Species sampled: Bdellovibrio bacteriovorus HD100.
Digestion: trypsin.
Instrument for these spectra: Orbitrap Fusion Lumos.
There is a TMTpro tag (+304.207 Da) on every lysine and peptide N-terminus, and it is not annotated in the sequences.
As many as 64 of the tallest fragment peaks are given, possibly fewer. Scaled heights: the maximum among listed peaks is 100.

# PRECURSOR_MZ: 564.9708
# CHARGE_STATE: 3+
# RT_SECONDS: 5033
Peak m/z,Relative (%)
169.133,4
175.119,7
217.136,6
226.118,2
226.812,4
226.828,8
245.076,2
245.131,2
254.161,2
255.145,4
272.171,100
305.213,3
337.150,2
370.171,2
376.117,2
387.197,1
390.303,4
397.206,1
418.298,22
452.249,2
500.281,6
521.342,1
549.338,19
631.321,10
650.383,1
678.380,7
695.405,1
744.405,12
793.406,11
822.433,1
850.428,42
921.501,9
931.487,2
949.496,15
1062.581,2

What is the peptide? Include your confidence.
LMEDGVLMIDPR
Certainty: 0.99
Close rivals: nothing close

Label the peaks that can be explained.
175.12 y1
272.17 y2
387.20 y3
500.28 y4
631.32 y5
744.41 y6
418.30 b1
549.34 b2
678.38 b3
793.41 b4
850.43 b5
949.50 b6
1062.58 b7
254.16 y2-18
255.15 y2-17
370.17 y3-17
931.49 b6-18
390.30 a1
521.34 a2
650.38 a3
822.43 a5
921.50 a6
217.14 internal LM-28
245.08 internal ED
245.13 internal LM
376.12 internal MED
305.21 whole tag

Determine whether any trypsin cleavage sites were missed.
Zero.

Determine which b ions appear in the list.
b1, b2, b3, b4, b5, b6 and b7.

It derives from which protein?
Bifunctional protein GlmU (glmU, Q6MHV9), residues 242 to 253.

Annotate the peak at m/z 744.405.
m/z 744.405, ion y6, the last 6 residues (LMIDPR), charge 1+.